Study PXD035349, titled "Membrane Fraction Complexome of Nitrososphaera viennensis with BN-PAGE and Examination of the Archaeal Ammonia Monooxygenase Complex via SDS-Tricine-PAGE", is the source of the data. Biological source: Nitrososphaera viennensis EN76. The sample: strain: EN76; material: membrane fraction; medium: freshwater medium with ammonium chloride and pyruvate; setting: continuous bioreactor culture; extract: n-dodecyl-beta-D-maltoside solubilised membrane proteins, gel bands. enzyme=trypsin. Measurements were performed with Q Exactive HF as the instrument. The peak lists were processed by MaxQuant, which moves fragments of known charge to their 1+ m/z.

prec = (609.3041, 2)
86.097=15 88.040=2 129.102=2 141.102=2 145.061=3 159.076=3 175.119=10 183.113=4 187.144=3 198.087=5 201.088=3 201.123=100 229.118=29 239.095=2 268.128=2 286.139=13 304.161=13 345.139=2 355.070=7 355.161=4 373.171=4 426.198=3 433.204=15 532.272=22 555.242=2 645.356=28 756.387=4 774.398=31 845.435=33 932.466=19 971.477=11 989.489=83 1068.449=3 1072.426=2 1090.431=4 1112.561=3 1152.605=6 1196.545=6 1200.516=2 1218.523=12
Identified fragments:
- 86.097: L/I immonium
- 88.040: a1+
- 145.061: internal GS
- 159.076: internal SA
- 175.119: y1+
- 201.088: internal AE
- 201.123: a2+
- 229.118: b2+
- 268.128: b3-H2O+
- 286.139: b3+
- 304.161: y2+
- 345.139: internal GSAE
- 355.161: b4-H2O+
- 373.171: b4+
- 426.198: b5-H2O+
- 433.204: y3+
- 532.272: y4+
- 555.242: b6-H2O+
- 645.356: y5+
- 756.387: y6-H2O+
- 774.398: y6+
- 845.435: y7+
- 932.466: y8+
- 971.477: y9-H2O+
- 989.489: y9+
Candidates, best first: {"DLGSAELVEER": 0.99}
Molecular formula: C50H84N14O21
Monoisotopic mass: 1216.5935 Da
Mass error: +0.1 ppm
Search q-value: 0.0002
Measured neutral mass: 1216.594 Da
Stretches of unproven order: D1-L2